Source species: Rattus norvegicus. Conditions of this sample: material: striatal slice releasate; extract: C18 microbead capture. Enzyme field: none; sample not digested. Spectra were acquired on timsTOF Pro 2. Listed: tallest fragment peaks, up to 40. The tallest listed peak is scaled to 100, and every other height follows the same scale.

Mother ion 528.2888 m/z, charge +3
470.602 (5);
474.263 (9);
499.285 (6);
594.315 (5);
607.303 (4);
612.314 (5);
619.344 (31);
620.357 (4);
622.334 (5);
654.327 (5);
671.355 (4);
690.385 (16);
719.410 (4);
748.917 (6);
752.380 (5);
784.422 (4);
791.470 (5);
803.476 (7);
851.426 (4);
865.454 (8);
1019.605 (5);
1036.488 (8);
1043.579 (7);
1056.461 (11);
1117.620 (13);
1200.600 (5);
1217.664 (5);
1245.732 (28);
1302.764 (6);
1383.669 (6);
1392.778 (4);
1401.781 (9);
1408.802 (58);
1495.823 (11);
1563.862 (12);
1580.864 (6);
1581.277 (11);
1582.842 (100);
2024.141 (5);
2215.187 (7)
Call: SSYKRSALAPRLAY - 0.99
Modified residues: none | Error: -11.5 ppm | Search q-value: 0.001 | From protein: Neurofilament medium polypeptide (Nefm, P12839) | Protein positions: 51-64 | Taxon: Rattus norvegicus | Measured neutral mass: 1581.845 Da | Stretches of unproven order: S6-A7, P10-R11, L12-A13
Marked peaks: 619.344: y5, 690.385: y6, 803.476: y7, 1117.620: y10, 1245.732: y11, 1408.802: y12, 1495.823: y13, 499.285: y13^3, 622.334: b5, 1217.664: b11, 1401.781: b13, 1043.579: b10-18, 1582.842: p, 620.357: y5 M+1